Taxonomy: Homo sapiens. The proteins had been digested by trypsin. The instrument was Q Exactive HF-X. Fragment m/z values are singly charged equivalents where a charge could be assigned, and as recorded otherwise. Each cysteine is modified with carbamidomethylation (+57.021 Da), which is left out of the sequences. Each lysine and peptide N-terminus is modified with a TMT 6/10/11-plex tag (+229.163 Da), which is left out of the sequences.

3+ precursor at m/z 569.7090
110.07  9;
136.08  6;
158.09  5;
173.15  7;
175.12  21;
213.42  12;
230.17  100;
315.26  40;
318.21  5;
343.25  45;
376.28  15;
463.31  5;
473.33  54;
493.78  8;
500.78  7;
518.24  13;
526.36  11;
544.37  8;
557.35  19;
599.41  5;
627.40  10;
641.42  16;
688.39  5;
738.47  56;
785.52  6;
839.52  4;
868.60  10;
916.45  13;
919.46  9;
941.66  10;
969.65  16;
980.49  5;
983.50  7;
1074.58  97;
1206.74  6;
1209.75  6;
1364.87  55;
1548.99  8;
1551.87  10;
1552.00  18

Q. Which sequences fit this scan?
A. IPAKTPPAPK (prob. 99%)

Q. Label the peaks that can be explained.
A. y1 = 376.28, y2 = 473.33, y3 = 544.37, y4 = 641.42, y5 = 738.47, y6 = 839.52, y9 = 1364.87, b1 = 343.25, b4 = 868.60, b5 = 969.65, y3-H2O = 526.36, a1 = 315.26, a5 = 941.66, int. PAKT = 627.40, cleaved tag = 230.17

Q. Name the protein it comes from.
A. Microtubule-associated protein tau (MAPT, P10636), residues 488 to 497.

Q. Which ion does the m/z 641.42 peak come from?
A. At m/z 641.42 the ion is y4, which denotes the last 4 residues (PAPK), charge 1+.

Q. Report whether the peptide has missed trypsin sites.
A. 1, located after K4.